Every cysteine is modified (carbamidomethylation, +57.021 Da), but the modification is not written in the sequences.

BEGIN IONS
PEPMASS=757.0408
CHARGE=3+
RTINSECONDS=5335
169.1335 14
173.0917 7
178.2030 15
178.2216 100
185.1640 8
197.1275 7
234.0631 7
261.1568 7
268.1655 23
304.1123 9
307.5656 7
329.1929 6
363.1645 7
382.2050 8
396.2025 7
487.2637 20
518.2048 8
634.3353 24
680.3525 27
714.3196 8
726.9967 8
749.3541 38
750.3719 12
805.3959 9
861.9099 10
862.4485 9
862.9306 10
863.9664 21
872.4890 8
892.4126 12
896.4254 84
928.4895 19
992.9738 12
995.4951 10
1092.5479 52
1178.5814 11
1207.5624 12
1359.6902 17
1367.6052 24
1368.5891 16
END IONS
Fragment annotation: {"329.1929": "y3", "487.2637": "y5", "634.3353": "y6", "749.3541": "y7", "896.4254": "y8", "995.4951": "y9", "1092.5479": "y10", "1207.5624": "y11", "1367.6052": "y12", "861.9099": "y14^2", "173.0917": "b2", "268.1655": "b3-H2O", "169.1335": "internal PV-CO", "197.1275": "internal PV", "363.1645": "internal FGTG", "518.2048": "internal K[GG]CD"}
Plausible peptides:
#1 ATIFNLK[GG]CDPVFDFGTGPR: 99%
Modifications: a diglycine remnant of ubiquitin on K7 | Chemical formula: C102H153N27O30S | Monoisotopic mass: 2268.0997 Da | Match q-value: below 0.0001 | From protein: Eukaryotic translation initiation factor 2A (EIF2A, Q9BY44) | Location: 299-317 | Taxon: Homo sapiens | Precursor neutral mass: 2268.101 Da | Order not fixed by the main ion series: A1-T2, I3-N5, L6-K7, G15-T16, G17-R19

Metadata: Taxonomy: Homo sapiens. Experimental condition: strain: HEK293T; material: cells; genotype: mysterin RING finger and ATPase mutant (H4014N/K2426A/K2775A) overexpression; extract: K-ε-GG ubiquitin remnant peptide enrichment. Enzymatic digestion was performed using trypsin. Instrument and fragmentation method: Orbitrap Fusion Lumos, HCD.